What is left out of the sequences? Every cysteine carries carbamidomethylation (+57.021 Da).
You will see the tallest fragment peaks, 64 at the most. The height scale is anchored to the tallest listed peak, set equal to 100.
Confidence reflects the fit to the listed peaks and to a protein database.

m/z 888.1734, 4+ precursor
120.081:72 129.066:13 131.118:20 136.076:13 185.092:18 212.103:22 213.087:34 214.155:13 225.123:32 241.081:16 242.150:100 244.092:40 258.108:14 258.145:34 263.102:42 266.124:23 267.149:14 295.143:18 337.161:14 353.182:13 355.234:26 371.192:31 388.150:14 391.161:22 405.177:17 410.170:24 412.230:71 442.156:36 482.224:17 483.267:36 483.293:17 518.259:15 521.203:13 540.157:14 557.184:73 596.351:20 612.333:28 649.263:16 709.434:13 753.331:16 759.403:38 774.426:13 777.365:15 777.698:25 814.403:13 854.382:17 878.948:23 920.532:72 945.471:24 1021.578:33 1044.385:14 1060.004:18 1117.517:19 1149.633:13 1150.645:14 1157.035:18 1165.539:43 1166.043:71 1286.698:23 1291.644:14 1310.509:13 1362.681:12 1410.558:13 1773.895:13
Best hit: LQLQEFFDQAPDNDDPNFEHQTPNLLAHQK [confident, 99%]
Mods: none | Elemental formula: C157H229N43O52 | Calculated mass: 3548.6597 Da | Mass error: +1.4 ppm | Explained intensity: 82% | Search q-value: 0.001 | Measured neutral mass: 3548.664 Da
Peaks accounted for: {"b2": 242.150, "int. PDNDD": 557.184, "y8": 920.532, "Imm-F": 120.081, "y3": 412.230, "y20²⁺ M+1": 1166.043, "y20²⁺": 1165.539, "int. FD": 263.102, "int. DQ": 244.092, "b6": 759.403, "int. PDND": 442.156, "y4": 483.267, "y2-NH3": 258.145, "int. PD": 213.087, "y9": 1021.578, "b2-NH3": 225.123, "int. LQE": 371.192, "b5": 612.333, "b3": 355.234, "y20³⁺ M+1": 777.698, "int. FFD": 410.170, "y11": 1286.698, "y15-NH3²⁺": 878.948, "int. HQ": 266.124, "int. FDQ": 391.161, "int. PN": 212.103, "y5": 596.351, "int. FF": 295.143, "int. PD-CO": 185.092, "y20-NH3²⁺": 1157.035, "b4": 483.293, "int. QEF": 405.177, "int. PNFEHQ": 753.331, "int. LQEF": 518.259, "y20³⁺": 777.365, "int. QE": 258.108, "int. FF-CO": 267.149, "int. AHQ": 337.161, "y10 M+1": 1150.645, "y15": 1773.895, "int. LQE-H2O": 353.182, "a2": 214.155, "y10": 1149.633, "y6": 709.434}

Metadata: The proteins had been digested by trypsin. Instrument: Q Exactive.